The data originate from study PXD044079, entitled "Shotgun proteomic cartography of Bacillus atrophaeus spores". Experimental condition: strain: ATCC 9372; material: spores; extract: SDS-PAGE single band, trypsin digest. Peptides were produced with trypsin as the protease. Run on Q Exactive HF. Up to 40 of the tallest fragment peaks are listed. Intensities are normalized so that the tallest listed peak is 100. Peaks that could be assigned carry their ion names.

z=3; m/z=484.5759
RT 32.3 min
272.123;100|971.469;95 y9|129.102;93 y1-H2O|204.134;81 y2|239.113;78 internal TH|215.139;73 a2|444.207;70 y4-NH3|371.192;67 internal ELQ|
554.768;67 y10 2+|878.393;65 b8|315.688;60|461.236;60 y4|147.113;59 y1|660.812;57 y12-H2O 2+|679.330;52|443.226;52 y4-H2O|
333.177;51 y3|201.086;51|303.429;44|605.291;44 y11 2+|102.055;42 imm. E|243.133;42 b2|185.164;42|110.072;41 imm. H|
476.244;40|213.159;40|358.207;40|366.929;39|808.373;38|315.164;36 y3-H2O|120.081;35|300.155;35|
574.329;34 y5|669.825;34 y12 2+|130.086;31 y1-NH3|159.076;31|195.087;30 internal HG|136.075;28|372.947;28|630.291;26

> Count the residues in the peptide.
Peptide length = 13 residues.

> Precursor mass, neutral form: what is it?
1450.706 Da. Working: subtract the proton mass 1.00728 from the m/z, then multiply by 3.

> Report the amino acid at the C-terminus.
The residue is lysine (K).

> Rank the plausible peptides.
LETHGPNELQEGK, high

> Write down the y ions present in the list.
y1, y2, y3, y4, y5, y9, y10, y11 and y12.

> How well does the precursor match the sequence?
A theoretical m/z of 484.5757 puts the error at +0.4 ppm.

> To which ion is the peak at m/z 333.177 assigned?
Identity of m/z 333.177: y3 - the last 3 residues (EGK), charge 1+.